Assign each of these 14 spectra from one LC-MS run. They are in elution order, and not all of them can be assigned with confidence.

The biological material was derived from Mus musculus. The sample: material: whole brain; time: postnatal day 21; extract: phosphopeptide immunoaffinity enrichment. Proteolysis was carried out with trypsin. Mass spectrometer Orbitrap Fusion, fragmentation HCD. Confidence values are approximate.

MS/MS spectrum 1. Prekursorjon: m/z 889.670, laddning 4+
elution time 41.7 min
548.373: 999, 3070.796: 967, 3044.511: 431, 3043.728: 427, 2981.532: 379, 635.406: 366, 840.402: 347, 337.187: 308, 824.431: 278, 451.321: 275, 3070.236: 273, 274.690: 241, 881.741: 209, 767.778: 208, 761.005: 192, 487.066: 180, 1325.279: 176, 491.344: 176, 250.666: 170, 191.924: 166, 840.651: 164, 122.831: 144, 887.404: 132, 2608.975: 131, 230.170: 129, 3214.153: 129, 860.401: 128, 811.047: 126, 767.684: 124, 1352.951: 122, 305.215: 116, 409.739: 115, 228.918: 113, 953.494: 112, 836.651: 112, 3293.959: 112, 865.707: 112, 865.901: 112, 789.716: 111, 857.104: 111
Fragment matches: y1 +K[TMTpro] (451.321), y2 +P (548.373), y2(2+) (274.690), y3 +S (635.406), b4(2+) (409.739), tag ion (305.215)
Likeliest peptide: [TMTpro]-IERDSREHEEPTTS[Phospho]EM[Oxidation]AEETYSPK[TMTpro]
Reliability: 15%
Alternative assignments: [TMTpro]-IERDS[Phospho]REHEEPTTSEM[Oxidation]AEETYSPK[TMTpro] (15%); [TMTpro]-IERDSREHEEPTT[Phospho]SEM[Oxidation]AEETYSPK[TMTpro] (5%); [TMTpro]-IERDSREHEEPT[Phospho]TSEM[Oxidation]AEETYSPK[TMTpro] (5%); other (60%)
Same sequence; the site is what is uncertain.

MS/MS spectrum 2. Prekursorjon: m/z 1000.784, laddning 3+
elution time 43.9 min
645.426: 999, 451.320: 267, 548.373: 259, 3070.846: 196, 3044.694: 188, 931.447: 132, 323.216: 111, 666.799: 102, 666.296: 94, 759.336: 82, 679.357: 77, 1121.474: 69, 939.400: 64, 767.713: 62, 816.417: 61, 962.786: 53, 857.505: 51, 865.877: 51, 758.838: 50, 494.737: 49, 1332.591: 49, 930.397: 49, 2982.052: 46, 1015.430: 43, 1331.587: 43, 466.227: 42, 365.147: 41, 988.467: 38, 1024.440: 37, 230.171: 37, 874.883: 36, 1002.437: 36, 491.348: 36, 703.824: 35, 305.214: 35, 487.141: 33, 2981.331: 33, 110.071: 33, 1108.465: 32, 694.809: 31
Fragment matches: y1 +K[TMTpro] (451.320), y2 +P (548.373), y3 +P (645.426), y3(2+) (323.216), y5 +PD (857.505), b4 (679.357), b5 +H (816.417), imm(H) (110.071), tag ion (305.214)
Likeliest peptide: [TMTpro]-TGSEHNGPMDGQSGSETS[Phospho]PDPPK[TMTpro]
Reliability: 60%
Alternative assignments: [TMTpro]-TGSEHNGPMDGQSGS[Phospho]ETSPDPPK[TMTpro] (10%); [TMTpro]-TGSEHNGPMDGQS[Phospho]GSETSPDPPK[TMTpro] (10%); [TMTpro]-TGSEHNGPMDGQSGSET[Phospho]SPDPPK[TMTpro] (5%)
Same sequence; the site is what is uncertain.

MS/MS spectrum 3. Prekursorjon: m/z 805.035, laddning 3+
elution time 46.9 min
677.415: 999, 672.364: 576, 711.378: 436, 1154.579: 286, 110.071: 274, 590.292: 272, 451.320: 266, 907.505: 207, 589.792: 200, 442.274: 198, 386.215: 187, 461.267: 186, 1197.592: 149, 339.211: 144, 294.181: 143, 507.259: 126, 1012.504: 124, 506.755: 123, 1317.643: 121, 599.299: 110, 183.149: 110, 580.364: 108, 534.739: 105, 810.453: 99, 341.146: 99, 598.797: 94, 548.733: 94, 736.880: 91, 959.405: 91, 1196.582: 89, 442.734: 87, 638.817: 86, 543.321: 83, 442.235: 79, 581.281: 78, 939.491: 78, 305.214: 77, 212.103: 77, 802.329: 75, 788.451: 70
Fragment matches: y3 +PNR (386.215), y6 +PVE (711.378), y7 +V (810.453), y8 +E (939.491), y10 +SQ (1154.579), y11 +Y (1317.643), b6 (959.405), b7(2+) +H (548.733), b11(2+) (802.329), b2-98 (461.267), b8-98(2+) (581.281), internal EPN (341.146), imm(H) (110.071), tag ion (305.214)
Likeliest peptide: [TMTpro]-SS[Phospho]PSTDHYSQEVPVEPNR
Reliability: 65%
Alternative assignments: [TMTpro]-S[Phospho]SPSTDHYSQEVPVEPNR (15%); other (20%)
Same sequence; the site is what is uncertain.

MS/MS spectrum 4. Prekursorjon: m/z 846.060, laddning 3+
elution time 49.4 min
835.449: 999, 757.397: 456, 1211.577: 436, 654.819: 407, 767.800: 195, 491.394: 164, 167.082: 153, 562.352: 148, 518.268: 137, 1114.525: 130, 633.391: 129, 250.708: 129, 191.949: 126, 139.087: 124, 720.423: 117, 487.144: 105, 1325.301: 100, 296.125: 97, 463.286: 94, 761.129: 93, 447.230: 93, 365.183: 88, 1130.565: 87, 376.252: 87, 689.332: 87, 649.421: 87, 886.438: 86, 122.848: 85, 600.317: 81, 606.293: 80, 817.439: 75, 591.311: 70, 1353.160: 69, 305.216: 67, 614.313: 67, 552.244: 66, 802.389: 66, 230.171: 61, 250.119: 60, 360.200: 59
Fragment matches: y3 +GQR (360.200), y4 +S (447.230), y5 +A (518.268), y8 +PAA (757.397), y9 +E (886.438), y12 +GGN (1114.525), y13 +P (1211.577), y13(2+) (606.293), y14(2+) +P (654.819), b1 +[TMTpro]-A (376.252), b2 +S (463.286), b3 +V (562.352), b4 +A (633.391), b5 +S (720.423), b6 +D (835.449), y15-98(2+) (689.332), b6-18 (817.439), b9-98 (1130.565), internal PPGGNE (552.244), tag ion (305.216)
Likeliest peptide: [TMTpro]-ASVASDPES[Phospho]PPGGNEPAAASGQR
Reliability: 99%

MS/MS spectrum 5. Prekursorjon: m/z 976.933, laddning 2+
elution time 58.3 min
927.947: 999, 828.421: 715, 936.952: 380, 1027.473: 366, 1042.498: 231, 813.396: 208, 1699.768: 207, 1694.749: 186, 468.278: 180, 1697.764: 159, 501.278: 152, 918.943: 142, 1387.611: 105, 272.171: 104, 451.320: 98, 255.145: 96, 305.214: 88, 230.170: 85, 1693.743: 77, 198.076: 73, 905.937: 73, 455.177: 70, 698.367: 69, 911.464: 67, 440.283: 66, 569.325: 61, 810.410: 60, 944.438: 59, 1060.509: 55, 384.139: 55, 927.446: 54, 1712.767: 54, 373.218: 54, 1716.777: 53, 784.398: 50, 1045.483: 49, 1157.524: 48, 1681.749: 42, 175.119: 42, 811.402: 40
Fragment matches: y1 +R (175.119), y2 +P (272.171), y3 +T (373.218), y4 +Q (501.278), y7 +PTE (828.421), b1 +[TMTpro]-Y (468.278), b2 +T (569.325), b3 +E (698.367), b4 +D (813.396), b5 +M (944.438), y2-17 (255.145), y7-18 (810.410), y7-17 (811.402), y8-98 (911.464), y9-98 (1042.498), y10-98 (1157.524), y12-98 (1387.611), b6-98 (1027.473), a1 (440.283), precursor-98(2+) (927.947), tag ion (305.214)
Likeliest peptide: [TMTpro]-YTEDMT[Phospho]PTEQTPR
Reliability: 95%

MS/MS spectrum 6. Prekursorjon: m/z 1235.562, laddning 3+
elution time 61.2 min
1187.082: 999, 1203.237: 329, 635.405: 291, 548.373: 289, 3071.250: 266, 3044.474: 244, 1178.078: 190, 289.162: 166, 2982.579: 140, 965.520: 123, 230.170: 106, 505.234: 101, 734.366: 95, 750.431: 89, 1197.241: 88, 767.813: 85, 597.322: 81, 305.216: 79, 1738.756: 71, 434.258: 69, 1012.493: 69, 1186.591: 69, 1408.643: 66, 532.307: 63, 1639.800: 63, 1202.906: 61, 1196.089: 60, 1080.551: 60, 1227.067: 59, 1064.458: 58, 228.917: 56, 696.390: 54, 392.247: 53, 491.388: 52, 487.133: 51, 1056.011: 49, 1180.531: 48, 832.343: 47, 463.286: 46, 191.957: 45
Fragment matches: y3 +GGR (289.162), y5 +TD (505.234), y10 (1064.458), y16(2+) (1056.011), b1 +[TMTpro]-E (434.258), b2 +Y (597.322), b3 +V (696.390), b6 +SND (1012.493), y8-17 (832.343), precursor-98(3+) (1202.906), tag ion (305.216)
Likeliest peptide: [TMTpro]-EYVSNDATQS[Phospho]DDEEK[TMTpro]LQSQQTDTDGGR
Reliability: 45%
Alternative assignments: [TMTpro]-EYVSNDAT[Phospho]QSDDEEK[TMTpro]LQSQQTDTDGGR (40%); other (15%)
Same sequence; the site is what is uncertain.

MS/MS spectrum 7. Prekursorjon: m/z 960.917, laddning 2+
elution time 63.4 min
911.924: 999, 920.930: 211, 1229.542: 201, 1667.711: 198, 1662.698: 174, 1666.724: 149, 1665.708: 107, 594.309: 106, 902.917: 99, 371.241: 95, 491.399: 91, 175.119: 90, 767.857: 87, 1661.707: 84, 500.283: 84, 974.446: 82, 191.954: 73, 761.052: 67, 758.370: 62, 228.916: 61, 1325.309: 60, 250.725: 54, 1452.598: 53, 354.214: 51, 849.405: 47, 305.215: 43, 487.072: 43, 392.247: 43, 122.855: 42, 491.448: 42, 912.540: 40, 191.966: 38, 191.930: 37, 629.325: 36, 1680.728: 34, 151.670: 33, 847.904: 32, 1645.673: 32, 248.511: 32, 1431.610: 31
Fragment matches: y1 +R (175.119), y3 +PV (371.241), y4 +E (500.283), y5 +E (629.325), y6 +E (758.370), y8 +SE (974.446), b1 +[TMTpro]-S (392.247), b3 +SD (594.309), y3-17 (354.214), y10-98 (1229.542), y12-98 (1431.610), b5-98 (849.405), precursor-98(2+) (911.924), tag ion (305.215)
Likeliest peptide: [TMTpro]-SSDWS[Phospho]SEEEEPVR
Reliability: 98%

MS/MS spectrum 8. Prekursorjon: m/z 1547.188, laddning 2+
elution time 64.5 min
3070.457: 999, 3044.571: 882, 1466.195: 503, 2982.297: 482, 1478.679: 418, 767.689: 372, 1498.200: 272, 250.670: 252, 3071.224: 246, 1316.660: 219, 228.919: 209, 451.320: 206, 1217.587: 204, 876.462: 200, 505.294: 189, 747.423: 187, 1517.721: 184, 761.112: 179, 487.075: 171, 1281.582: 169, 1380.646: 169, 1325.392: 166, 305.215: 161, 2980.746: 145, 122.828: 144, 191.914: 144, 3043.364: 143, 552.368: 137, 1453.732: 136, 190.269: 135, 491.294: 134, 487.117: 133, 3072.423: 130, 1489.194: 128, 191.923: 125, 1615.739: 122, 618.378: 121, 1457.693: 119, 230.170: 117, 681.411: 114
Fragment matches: y1 +K[TMTpro] (451.320), y2 +T (552.368), y3 +E (681.411), b2 +[TMTpro]-AE (505.294), b3 +L (618.378), b4 +E (747.423), b5 +E (876.462), b8 +M[Oxidation]EE (1281.582), b9 +V (1380.646), b10 +H (1517.721), y10-98 (1478.679), y11-98 (1615.739), b8-64 (1217.587), b9-64 (1316.660), precursor-98(2+) (1498.200), tag ion (305.215)
Likeliest peptide: [TMTpro]-AELEEM[Oxidation]EEVHPS[Phospho]DEEEEETK[TMTpro]
Reliability: 99%

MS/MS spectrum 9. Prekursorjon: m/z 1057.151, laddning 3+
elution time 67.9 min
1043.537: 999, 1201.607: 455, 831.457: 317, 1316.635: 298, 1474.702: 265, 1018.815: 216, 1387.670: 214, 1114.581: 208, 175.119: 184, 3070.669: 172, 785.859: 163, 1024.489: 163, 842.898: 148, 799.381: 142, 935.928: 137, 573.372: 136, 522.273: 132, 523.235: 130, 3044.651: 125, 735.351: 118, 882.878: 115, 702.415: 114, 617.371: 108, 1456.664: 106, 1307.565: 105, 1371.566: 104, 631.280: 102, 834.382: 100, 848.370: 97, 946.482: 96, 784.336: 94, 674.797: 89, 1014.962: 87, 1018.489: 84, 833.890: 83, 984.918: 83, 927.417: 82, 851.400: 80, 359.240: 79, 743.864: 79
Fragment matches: y1 +R (175.119), y3 +AL (359.240), y5 +TL (573.372), y6 +E (702.415), y7 +E (831.457), y8 +D (946.482), y9 +P (1043.537), y9(2+) (522.273), y10 +A (1114.581), y11 +S (1201.607), y12 +D (1316.635), y13 +A (1387.670), y14 +S (1474.702), b6(2+) (523.235), b11(2+) (784.336), b12(2+) +Q (848.370), b15(2+) +SAD (984.918), b3-98 (617.371), b8-18(2+) (631.280), b9-18(2+) (674.797), b11-98(2+) (735.351), b12-98(2+) (799.381), b13-98(2+) (842.898), b13-18(2+) (882.878), b15-98(2+) (935.928), b17-98(2+) (1014.962), precursor-98(3+) (1024.489)
Likeliest peptide: [TMTpro]-RSS[Phospho]SNESFSSNQSADSAPDEETLALR
Reliability: 40%
Alternative assignments: [TMTpro]-RS[Phospho]SSNESFSSNQSADSAPDEETLALR (35%); [TMTpro]-RSSS[Phospho]NESFSSNQSADSAPDEETLALR (20%)
Same sequence; the site is what is uncertain.

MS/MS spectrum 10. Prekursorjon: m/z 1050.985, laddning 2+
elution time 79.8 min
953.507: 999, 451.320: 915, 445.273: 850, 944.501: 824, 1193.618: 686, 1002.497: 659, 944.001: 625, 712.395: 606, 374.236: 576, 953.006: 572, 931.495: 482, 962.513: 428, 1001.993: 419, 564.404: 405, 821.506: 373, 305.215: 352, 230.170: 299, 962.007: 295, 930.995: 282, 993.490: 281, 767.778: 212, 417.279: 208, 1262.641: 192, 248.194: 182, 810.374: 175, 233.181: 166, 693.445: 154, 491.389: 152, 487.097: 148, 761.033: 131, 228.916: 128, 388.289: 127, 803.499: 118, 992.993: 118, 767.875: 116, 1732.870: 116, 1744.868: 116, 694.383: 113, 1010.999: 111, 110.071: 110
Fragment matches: y1 +K[TMTpro] (451.320), y2 +L (564.404), y3 +E (693.445), y4 +Q (821.506), y7 +PC[Carbamidomethyl]D (1193.618), y4-18 (803.499), y8-98 (1262.641), b2-98 (445.273), b5-98 (810.374), precursor-98(2+) (1001.993), tag ion (305.215), precursor-98(2+) iso1 (1002.497)
Likeliest peptide: [TMTpro]-S[Phospho]APTS[Phospho]PC[Carbamidomethyl]DQELK[TMTpro]
Reliability: 95%

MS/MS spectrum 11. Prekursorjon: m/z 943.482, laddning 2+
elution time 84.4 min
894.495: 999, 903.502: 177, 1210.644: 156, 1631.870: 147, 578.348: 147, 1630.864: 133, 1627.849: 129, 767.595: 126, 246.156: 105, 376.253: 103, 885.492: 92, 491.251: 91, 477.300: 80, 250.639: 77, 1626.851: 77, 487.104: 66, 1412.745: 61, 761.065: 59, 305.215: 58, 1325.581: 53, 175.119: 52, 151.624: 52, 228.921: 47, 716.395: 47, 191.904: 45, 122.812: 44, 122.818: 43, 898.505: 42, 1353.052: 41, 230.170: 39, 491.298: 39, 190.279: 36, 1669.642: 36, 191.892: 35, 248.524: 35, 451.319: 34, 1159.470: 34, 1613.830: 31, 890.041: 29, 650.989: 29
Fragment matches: y1 +R (175.119), y2 +A (246.156), y6 (716.395), b1 +[TMTpro]-A (376.253), b2 +T (477.300), b3 +T (578.348), y8-98 (898.505), y11-98 (1210.644), y13-98 (1412.745), precursor-98(2+) (894.495), tag ion (305.215)
Likeliest peptide: [TMTpro]-ATTPSQLS[Phospho]IEVEAR
Reliability: 85%
Alternative assignments: [TMTpro]-ATTPS[Phospho]QLSIEVEAR (15%)
Same sequence; the site is what is uncertain.

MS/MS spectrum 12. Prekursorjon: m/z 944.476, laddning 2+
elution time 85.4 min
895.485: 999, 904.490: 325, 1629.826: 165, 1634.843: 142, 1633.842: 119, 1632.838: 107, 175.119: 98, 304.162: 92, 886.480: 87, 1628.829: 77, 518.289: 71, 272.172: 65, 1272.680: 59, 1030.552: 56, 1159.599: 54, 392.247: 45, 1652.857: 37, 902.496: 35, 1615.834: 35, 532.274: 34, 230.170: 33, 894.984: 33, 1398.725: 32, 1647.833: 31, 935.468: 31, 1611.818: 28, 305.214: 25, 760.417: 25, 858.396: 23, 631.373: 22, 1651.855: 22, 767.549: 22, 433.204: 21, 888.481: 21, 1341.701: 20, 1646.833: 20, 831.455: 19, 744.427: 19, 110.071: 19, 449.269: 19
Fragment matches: y1 +R (175.119), y2 +E (304.162), y3 +E (433.204), y4 +V (532.274), y6 +LV (744.427), y7 +S (831.455), y8 +A (902.496), y9 +Q (1030.552), y10 +E (1159.599), y11 +I (1272.680), b1 +[TMTpro]-S (392.247), b2 +G (449.269), b5 +S[Phospho]IE (858.396), y12-98 (1341.701), y13-98 (1398.725), b3-98 (518.289), b4-98 (631.373), b5-98 (760.417), b6-98 (888.481), precursor-98(2+) (895.485), precursor-18(2+) (935.468), tag ion (305.214)
Likeliest peptide: [TMTpro]-SGS[Phospho]IEQASLVVEER
Reliability: 99%

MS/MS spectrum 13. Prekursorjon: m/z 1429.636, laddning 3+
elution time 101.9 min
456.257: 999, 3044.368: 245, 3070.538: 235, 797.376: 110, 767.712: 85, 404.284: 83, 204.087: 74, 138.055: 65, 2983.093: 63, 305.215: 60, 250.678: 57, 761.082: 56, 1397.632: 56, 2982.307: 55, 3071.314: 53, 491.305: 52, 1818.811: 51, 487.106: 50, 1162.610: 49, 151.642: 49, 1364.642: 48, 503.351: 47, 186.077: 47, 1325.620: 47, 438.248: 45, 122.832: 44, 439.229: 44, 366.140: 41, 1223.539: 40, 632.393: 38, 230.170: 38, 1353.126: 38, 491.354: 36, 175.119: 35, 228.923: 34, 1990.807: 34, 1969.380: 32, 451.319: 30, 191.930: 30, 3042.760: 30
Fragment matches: y1 +R (175.119), y4 +PPS (456.257), y7 +PED (797.376), b1 +[TMTpro]-V (404.284), b2 +V (503.351), b3 +E (632.393), b7 (1162.610), y4-18 (438.248), y4-17 (439.229), tag ion (305.215)
Likeliest peptide: [TMTpro]-VVETQWDVSSAAS[Phospho]PESPEEC[Carbamidomethyl]ARPEEPAS[Phospho]PEDPPSR
Reliability: 20%
Alternative assignments: [TMTpro]-VVETQWDVSSAASPES[Phospho]PEEC[Carbamidomethyl]ARPEEPAS[Phospho]PEDPPSR (15%); [TMTpro]-VVETQWDVS[Phospho]SAASPESPEEC[Carbamidomethyl]ARPEEPAS[Phospho]PEDPPSR (5%); [TMTpro]-VVETQWDVSS[Phospho]AASPESPEEC[Carbamidomethyl]ARPEEPAS[Phospho]PEDPPSR (5%); other (55%)
Same sequence; the site is what is uncertain.

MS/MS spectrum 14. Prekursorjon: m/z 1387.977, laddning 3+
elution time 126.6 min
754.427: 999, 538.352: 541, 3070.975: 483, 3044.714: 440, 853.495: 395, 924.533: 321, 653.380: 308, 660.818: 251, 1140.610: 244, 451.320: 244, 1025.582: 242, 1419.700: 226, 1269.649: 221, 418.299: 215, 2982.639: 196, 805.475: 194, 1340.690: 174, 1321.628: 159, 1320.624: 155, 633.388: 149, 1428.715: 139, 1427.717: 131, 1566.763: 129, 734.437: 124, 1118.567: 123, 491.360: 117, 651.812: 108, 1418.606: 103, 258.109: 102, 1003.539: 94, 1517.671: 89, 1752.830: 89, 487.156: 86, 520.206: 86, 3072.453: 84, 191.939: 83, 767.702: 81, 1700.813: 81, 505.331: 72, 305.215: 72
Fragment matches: y1 +K[TMTpro] (451.320), y2 +S (538.352), y3 +D (653.380), y4 +T (754.427), y5 +V (853.495), y6 +A (924.533), y7 +T (1025.582), y8 +D (1140.610), y9 +E (1269.649), y10 +A (1340.690), y11 +S (1427.717), b1 +[TMTpro]-L (418.299), b2 +S (505.331), b3 +Q (633.388), b4 +T (734.437), b5 +A (805.475), b10 (1418.606), b11 +V (1517.671), b7-98 (1003.539), b8-98 (1118.567), b10-98 (1320.624), b11-98 (1419.700), b12-98 (1566.763), b14-98 (1752.830), internal GEA (258.109), tag ion (305.215), b10-98 iso1 (1321.628), y11 iso1 (1428.715)
Likeliest peptide: [TMTpro]-LSQTAS[Phospho]EDSDVFGEADAIQNNGTSAEDTAVTDSK[TMTpro]
Reliability: 95%